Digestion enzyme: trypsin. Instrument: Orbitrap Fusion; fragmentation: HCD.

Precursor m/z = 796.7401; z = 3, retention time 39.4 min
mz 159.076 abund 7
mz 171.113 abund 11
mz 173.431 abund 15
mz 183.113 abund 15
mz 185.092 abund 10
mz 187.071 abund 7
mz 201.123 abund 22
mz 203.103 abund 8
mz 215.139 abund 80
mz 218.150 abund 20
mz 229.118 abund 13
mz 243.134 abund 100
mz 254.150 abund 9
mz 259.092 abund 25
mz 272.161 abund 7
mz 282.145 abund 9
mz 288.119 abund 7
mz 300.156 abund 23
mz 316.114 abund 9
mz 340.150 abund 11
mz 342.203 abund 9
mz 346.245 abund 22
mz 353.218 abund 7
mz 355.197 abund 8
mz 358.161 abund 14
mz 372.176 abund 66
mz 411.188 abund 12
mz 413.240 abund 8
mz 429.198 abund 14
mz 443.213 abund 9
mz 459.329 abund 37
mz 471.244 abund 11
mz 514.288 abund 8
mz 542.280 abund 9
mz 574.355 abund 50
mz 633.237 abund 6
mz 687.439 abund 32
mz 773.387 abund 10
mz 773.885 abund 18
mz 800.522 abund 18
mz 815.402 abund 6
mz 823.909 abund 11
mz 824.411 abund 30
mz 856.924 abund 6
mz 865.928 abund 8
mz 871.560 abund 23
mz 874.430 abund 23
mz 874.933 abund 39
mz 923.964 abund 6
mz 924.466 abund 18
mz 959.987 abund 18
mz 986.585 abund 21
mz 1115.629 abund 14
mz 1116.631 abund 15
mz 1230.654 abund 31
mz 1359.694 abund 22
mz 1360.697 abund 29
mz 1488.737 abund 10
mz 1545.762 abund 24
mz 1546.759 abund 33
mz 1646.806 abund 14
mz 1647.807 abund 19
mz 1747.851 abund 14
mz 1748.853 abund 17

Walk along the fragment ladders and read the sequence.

The precursor's neutral mass is 2387.198 Da, given m/z 796.7401 and charge 3+.

For the y series, read from the C-terminus and start from water plus a proton (19.018):
y2 218.150: +199.132 = perhaps A + K (order unknown)
y3 346.245: +128.095 = K
y4 459.329: +113.084 = L/I
y5 574.355: +115.026 = D
y6 687.439: +113.084 = L/I
y7 800.522: +113.083 = L/I
y8 871.560: +71.038 = A
y9 986.585: +115.025 = D
y10 1115.629: +129.044 = E
y11 1230.654: +115.025 = D
y12 1359.694: +129.040 = E
y13 1488.737: +129.043 = E
y14 1545.762: +57.025 = G
y15 1646.806: +101.044 = T
y16 1747.851: +101.045 = T
From the final y ion to the full peptide (MH+): 640.35 = residues left unassigned

Start at 1.007 (a proton) and follow the b series from the N-terminus:
b2 243.134: +242.127 = perhaps E + L/I, or K + N (order unknown)
b3 372.176: +129.042 = E
b4 471.244: +99.068 = V
b5 542.280: +71.036 = A

Between the cleavages of b 542.280 and y 1747.851, by the precursor mass: 99.08 = V

These steps get as far as <gap 242.127>EVAVTTGEEDEDALLDLK<gap 199.132>, leaving the gaps open. Mass does not tell L from I, so L stands for either.

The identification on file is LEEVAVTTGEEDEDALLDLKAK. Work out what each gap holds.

The gap of 242.127 is LE, calculated 242.127.
The gap of 199.132 is AK, calculated 199.132.
Peptide mass: 2387.196 Da (calculated).

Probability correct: 99%
Peak annotations: 218.150 is y2 +AK | 346.245 is y3 +K | 459.329 is y4 +L | 574.355 is y5 +D | 687.439 is y6 +L | 800.522 is y7 +L | 871.560 is y8 +A | 986.585 is y9 +D | 1115.629 is y10 +E | 1230.654 is y11 +D | 1359.694 is y12 +E | 1488.737 is y13 +E | 1545.762 is y14 +G | 773.387 is y14^2 | 1646.806 is y15 +T | 823.909 is y15^2 | 1747.851 is y16 +T | 874.430 is y16^2 | 923.964 is y17^2 +V | 243.134 is b2 +LE | 372.176 is b3 +E | 471.244 is b4 +V | 542.280 is b5 +A | 201.123 is y2-17 | 815.402 is y15-17^2 | 865.928 is y16-17^2 | 215.139 is a2 | 514.288 is a5 | 159.076 is internal TG | 171.113 is internal VA | 185.092 is internal TT-18 | 187.071 is internal GE | 203.103 is internal TT | 229.118 is internal EV | 254.150 is internal AVT-18 | 259.092 is internal EE | 272.161 is internal AVT | 282.145 is internal EVA-18 | 288.119 is internal TGE | 300.156 is internal EVA | 316.114 is internal GEE | 340.150 is internal EEV-18 | 342.203 is internal LLD | 358.161 is internal EEV | 413.240 is internal DALL | 429.198 is internal EEVA | 773.885 is y14^2 isotope | 874.933 is y16^2 isotope | 1116.631 is y10 isotope | 1360.697 is y12 isotope | 1546.759 is y14 isotope | 1647.807 is y15 isotope | 1748.853 is y16 isotope